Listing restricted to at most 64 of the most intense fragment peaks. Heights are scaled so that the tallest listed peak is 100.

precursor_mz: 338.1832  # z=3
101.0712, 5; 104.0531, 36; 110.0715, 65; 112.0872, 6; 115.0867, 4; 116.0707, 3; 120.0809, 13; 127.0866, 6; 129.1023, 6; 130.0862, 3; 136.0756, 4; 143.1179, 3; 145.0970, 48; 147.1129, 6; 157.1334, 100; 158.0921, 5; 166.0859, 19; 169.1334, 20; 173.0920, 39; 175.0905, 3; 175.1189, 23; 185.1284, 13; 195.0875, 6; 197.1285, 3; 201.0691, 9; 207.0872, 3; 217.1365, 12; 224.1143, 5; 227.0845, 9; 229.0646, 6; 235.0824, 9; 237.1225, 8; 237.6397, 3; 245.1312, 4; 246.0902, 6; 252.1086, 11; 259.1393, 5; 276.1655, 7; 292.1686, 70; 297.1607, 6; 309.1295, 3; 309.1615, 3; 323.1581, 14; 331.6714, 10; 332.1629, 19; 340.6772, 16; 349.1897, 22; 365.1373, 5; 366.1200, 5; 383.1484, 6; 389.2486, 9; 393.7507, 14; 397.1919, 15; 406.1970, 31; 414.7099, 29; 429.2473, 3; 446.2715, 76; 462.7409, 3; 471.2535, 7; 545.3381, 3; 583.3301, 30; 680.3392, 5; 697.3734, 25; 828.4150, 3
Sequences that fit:
- ALMNHGLTR - firm
Mods: none | Calculated monoisotopic mass: 1011.5284 Da | Precursor error: -0.6 ppm | Intensity explained: 66% | Peptide ends: one end was not made by the enzyme | Order taken from the database: none
Assignments:
imm M 104.05
imm H 110.07
imm R-NH3 112.09
a2 157.13
y1-NH3 158.09
y1 175.12
b2 185.13
internal HG 195.09
internal LM-CO 217.14
internal NH-CO 224.11
internal LM 245.13
internal MN 246.09
internal NH 252.11
y2-NH3 259.14
y2 276.17
y5++ 292.17
internal NHG 309.13
y6-NH3++ 340.68
y6++ 349.19
internal MNH 383.15
y3 389.25
y7-NH3++ 406.20
y7++ 414.71
y4-NH3 429.25
y4 446.27
y8-NH3++ 462.74
y8++ 471.25
y5 583.33
y6 697.37
y7 828.42

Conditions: For digestion, trypsin was used. Instrument = Q Exactive HF; fragmentation = HCD.